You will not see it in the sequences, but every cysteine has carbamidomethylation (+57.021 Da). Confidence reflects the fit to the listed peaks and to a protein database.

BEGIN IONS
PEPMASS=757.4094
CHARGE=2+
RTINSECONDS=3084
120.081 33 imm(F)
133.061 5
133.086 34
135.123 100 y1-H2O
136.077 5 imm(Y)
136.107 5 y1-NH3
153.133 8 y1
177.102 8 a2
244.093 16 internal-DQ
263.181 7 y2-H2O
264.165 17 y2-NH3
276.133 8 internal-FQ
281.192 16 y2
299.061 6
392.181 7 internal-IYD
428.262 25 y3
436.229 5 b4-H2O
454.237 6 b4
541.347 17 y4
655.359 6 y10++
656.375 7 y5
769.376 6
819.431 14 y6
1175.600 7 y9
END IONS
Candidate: GFK[Label:13C(6)]DQIYDIFQK[Label:13C(6)], confident
Chemical formula: C59[13C]12H104N16O20
Theoretical neutral mass: 1512.8015 Da
Mass error: +1.8 ppm
Bonds covered: 9 of 11
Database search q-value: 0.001

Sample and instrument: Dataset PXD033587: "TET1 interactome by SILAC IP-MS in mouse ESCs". Sample from Mus musculus. Protein cleavage by trypsin. Instrument used: LTQ Orbitrap Velos. Fragmentation used: HCD.